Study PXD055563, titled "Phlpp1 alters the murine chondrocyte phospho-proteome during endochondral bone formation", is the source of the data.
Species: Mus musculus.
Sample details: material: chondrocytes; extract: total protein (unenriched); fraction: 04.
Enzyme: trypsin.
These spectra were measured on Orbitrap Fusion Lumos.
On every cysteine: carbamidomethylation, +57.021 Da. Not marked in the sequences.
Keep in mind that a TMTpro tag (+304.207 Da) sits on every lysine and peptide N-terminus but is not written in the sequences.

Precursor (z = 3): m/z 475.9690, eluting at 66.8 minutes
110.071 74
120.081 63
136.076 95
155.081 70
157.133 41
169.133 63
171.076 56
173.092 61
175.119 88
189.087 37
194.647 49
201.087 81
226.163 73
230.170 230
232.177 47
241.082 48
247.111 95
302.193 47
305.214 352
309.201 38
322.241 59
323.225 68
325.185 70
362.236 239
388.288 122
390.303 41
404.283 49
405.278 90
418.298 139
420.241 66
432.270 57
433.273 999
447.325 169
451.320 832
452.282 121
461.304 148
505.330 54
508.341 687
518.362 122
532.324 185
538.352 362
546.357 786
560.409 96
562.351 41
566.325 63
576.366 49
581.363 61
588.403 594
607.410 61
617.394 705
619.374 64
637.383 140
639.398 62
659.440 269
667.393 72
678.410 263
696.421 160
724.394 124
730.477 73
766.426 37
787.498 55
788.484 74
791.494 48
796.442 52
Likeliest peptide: QIALGTSK, 0.99
PTMs: only the fixed ones
Formula: C51[13C]14H114N12[15N]4O18
Theoretical neutral mass: 1424.8848 Da
Explained intensity: 49%
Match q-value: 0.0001
Ion assignments: 433.273 b1; 451.320 y1; 546.357 b2; 617.394 b3; 538.352 y2; 305.214 cleaved tag; 678.410 y4-H2O; 696.421 y4; 518.362 a2; 405.278 a1; 226.163 y1++; 730.477 b4; 639.398 y3; 171.076 int TS-H2O; 787.498 b5; 791.494 y5-H2O; 189.087 int TS